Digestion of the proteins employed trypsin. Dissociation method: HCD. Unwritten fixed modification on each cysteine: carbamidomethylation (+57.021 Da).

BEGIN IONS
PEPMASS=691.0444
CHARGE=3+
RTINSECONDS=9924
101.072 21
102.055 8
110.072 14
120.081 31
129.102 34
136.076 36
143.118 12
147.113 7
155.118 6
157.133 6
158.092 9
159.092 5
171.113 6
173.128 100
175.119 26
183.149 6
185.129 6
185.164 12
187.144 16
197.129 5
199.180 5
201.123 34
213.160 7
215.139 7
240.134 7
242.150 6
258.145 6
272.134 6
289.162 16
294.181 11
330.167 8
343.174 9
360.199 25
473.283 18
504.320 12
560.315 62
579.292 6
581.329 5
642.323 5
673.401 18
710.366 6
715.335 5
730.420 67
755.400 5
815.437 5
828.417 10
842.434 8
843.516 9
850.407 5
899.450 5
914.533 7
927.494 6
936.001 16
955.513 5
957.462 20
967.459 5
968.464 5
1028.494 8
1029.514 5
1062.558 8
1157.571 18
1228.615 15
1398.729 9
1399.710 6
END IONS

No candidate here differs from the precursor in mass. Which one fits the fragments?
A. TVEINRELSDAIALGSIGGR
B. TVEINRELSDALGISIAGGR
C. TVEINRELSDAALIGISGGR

The answer is B, TVEINRELSDALGISIAGGR.

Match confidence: 0.99
Fragment ions: {"y1": 175.119, "y3": 289.162, "y4": 360.199, "y5": 473.283, "y6": 560.315, "y7": 673.401, "y8": 730.420, "y10": 914.533, "y18²⁺": 936.001, "b2": 201.123, "b3": 330.167, "b7": 842.434, "b8": 955.513, "b10": 1157.571, "b10²⁺": 579.292, "b11": 1228.615, "b13": 1398.729, "y1-NH3": 158.092, "y3-NH3": 272.134, "y4-NH3": 343.174, "y18-NH3²⁺": 927.494, "a2": 173.128, "int. LG-CO": 143.118, "int. AL-CO": 157.133, "int. LG": 171.113, "int. AL": 185.129, "int. GIS-H2O": 240.134, "int. ALG": 242.150, "int. GIS": 258.145, "imm(E)": 102.055}